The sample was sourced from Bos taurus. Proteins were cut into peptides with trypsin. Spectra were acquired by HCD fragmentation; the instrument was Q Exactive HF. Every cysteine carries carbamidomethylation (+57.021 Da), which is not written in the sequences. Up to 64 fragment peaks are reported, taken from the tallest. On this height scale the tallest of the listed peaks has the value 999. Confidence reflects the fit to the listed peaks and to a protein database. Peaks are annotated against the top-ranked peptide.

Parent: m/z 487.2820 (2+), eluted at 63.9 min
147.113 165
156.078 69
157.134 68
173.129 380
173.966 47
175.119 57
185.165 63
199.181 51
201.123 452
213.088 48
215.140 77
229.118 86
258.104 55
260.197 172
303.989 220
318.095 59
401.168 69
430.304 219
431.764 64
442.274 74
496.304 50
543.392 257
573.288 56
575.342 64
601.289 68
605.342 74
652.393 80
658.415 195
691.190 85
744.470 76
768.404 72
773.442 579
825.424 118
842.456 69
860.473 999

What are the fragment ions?
y1 (147.113) | a2 (173.129) | b2 (201.123) | internal-DI (229.118) | y2 (260.197) | internal-SDD (318.095) | internal-DDIG (401.168) | y4 (430.304) | y5 (543.392) | a6 (573.288) | b6 (601.289) | y6 (658.415) | y7 (773.442) | y8-H2O (842.456) | y8 (860.473)

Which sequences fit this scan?
LSDDIGLLK, 0.99

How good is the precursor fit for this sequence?
Theory gives m/z 487.2819; the error is then +0.3 ppm.

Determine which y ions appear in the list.
y1, y2, y4, y5, y6, y7 and y8.

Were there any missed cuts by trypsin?
Zero missed sites.